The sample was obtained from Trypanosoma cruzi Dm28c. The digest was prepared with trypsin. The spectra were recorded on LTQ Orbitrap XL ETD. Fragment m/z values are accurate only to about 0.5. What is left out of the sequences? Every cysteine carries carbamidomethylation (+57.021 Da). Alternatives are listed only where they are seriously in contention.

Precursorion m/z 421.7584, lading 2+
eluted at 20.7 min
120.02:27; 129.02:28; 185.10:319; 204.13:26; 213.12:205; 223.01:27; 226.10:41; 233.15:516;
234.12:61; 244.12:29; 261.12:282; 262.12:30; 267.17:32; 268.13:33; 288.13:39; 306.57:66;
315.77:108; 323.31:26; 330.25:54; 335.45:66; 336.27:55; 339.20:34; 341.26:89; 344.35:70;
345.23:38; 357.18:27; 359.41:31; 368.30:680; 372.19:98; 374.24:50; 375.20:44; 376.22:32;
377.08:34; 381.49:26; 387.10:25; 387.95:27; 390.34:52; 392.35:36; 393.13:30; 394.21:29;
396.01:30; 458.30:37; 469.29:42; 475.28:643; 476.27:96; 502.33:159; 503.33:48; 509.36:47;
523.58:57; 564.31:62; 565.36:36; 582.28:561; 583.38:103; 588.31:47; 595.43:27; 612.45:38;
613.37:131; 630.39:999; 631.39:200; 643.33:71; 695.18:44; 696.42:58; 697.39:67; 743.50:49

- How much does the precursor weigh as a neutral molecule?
  The neutral mass is 841.502 Da, from (m/z − 1.00728) × 2.

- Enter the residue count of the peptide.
  Residues: 7.

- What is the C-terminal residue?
  Lysine (K).

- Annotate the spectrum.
  * 261.12 = y2
* 374.24 = y3
* 502.33 = y4
* 630.39 = y5
* 315.77 = y5²⁺
* 743.50 = y6
* 372.19 = y6²⁺
* 213.12 = b2
* 341.26 = b3
* 469.29 = b4
* 582.28 = b5
* 696.42 = b6
* 244.12 = y2-NH3
* 613.37 = y5-NH3
* 323.31 = b3-H2O
* 564.31 = b5-H2O
* 185.10 = a2
* 503.33 = y4 isotope
* 583.38 = b5 isotope
* 631.39 = y5 isotope

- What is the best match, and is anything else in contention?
  1) VIQQLNK (99%)

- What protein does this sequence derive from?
  RRM domain-containing protein (TCDM_04393, V5BL51), residues 145 to 151.